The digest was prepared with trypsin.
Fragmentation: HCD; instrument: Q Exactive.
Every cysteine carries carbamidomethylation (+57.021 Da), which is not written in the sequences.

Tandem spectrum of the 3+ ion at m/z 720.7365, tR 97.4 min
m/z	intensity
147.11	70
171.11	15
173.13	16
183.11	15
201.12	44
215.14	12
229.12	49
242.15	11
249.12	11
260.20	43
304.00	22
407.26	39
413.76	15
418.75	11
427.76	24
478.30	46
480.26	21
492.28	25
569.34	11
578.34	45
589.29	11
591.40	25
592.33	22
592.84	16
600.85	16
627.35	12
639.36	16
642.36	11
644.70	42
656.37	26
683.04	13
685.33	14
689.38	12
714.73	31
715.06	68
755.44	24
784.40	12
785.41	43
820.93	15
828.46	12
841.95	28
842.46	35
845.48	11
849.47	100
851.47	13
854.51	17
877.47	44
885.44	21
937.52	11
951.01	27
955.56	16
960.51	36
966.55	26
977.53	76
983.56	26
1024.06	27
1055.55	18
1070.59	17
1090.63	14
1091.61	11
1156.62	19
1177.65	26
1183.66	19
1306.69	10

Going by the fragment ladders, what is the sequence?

The precursor at m/z 720.7365, charge 3+, has a neutral mass of 2159.188 Da.

Start at 19.018 (water plus a proton) and follow the y series from the C-terminus:
y1 147.11: +128.09 = K
y2 260.20: +113.09 = L/I
y3 407.26: +147.06 = F
y4 478.30: +71.04 = A
y5 591.40: +113.10 = L/I
y7 849.47: +258.07 = a mass that would fit E + E
y8 977.53: +128.06 = Q
y9 1090.63: +113.10 = L/I
y10 1177.65: +87.02 = S
y11 1306.69: +129.04 = E
Remainder from the last y ion to MH+: 853.50 = a gap (residues unknown)

Stepping through the b ions from the N-terminus, beginning from a proton (1.007):
b2 229.12: +228.11 = a gap that could be D + L/I, or E + V, or M + P
b ion 627.35: +398.23 = a gap (residues unknown)
b ion 755.44: +128.09 = K
b ion 854.51: +99.07 = V
b ion 983.56: +129.05 = E
b ion 1070.59: +87.03 = S
b ion 1183.66: +113.07 = L/I

These steps get as far as (228.11 Da)(398.23 Da)KVESLQ(258.07 Da)LAFLK, leaving the gaps open. L is written for L/I.

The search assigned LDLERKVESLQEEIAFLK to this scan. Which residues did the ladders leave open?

228.11 = LD (calculated 228.111)
398.23 = LER (calculated 398.228)
258.07 = EE (calculated 258.085)
Peptide mass: 2159.184 Da (calculated).

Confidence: confident, 99%
Matched peaks:
849.47,y7
977.53,y8
147.11,y1
715.06,parent-NH3(3+)
229.12,b2
478.30,y4
877.47,b15(2+)
201.12,a2
785.41,b13(2+)
260.20,y2
644.70,y16(3+)
407.26,y3
960.51,y8-NH3
842.46,b14(2+) 13C
714.73,parent-H2O(3+)
841.95,b14(2+)
1024.06,y17(2+)
951.01,b16(2+)
966.55,y16(2+)
656.37,b11(2+)
983.56,b8
1177.65,y10
591.40,y5
492.28,b8(2+)
427.76,b7(2+)
755.44,b6
592.33,b10(2+)
480.26,y8-H2O(2+)
1183.66,b10
854.51,b7
1070.59,b9
955.56,a8
1090.63,y9
683.04,y17(3+)
627.35,b5
242.15,int LQ
845.48,y14(2+)
418.75,b7-H2O(2+)
1306.69,y11
Probable second peptide in the scan: VALTGLTVAEYFR, charge 2, m/z 720.40; its peaks: b2 171.11, y5 685.33, y6 784.40, y7 885.44, y9 1055.55